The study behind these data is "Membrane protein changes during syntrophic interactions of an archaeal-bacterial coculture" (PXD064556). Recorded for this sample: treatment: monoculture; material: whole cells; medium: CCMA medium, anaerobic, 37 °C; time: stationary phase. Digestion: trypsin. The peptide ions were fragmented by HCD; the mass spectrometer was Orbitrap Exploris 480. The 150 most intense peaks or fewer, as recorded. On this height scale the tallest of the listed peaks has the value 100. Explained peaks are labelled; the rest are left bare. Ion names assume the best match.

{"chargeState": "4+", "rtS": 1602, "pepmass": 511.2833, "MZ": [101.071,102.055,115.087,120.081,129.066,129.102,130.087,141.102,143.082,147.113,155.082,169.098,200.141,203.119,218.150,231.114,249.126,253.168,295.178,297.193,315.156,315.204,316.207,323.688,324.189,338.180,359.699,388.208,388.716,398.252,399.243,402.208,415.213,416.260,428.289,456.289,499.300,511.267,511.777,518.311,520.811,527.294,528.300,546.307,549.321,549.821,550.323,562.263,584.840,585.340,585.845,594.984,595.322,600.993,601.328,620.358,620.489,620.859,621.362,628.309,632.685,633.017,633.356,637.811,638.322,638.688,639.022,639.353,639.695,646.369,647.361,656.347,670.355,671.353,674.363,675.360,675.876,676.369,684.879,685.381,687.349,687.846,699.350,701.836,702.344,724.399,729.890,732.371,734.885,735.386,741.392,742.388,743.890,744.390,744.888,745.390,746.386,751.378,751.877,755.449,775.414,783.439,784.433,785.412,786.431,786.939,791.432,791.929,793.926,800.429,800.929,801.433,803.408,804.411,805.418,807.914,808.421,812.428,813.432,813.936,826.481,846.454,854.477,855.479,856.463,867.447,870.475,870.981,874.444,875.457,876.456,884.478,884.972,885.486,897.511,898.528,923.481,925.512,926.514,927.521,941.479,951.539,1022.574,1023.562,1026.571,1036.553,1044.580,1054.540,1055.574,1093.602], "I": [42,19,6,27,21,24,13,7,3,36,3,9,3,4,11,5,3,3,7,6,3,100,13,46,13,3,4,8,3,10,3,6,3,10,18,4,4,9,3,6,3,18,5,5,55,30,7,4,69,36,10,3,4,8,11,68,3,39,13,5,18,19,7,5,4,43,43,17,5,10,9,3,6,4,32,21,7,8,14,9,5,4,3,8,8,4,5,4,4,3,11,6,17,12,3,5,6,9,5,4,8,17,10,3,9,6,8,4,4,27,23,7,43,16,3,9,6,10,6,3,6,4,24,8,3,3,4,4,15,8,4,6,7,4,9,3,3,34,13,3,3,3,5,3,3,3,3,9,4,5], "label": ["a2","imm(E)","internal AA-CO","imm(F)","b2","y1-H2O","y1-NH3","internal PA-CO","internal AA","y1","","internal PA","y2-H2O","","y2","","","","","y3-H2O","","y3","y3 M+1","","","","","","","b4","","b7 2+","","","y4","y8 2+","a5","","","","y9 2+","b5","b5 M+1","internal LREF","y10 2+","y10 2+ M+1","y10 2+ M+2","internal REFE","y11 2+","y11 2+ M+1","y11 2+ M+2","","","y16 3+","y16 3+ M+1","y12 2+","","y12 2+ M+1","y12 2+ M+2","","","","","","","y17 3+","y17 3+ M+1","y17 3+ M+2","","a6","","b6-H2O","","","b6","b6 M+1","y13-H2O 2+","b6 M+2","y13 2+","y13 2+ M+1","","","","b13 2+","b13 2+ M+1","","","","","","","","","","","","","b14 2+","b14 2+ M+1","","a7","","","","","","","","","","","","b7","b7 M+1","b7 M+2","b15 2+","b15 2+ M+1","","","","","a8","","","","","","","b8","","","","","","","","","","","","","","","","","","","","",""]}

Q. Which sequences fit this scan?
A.
1. GALREFEAAGERDVILPAK - 99%

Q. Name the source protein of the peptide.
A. Methyl-coenzyme M reductase subunit alpha (mcrA, Q6LWZ5, Methanococcus maripaludis), residues 535 to 553.

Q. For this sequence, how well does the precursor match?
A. Theoretical m/z = 511.2812, thus error = +4.1 ppm.

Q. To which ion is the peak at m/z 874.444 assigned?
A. The identity of the m/z 874.444 peak is b8: the first 8 residues (GALREFEA), charge 1+.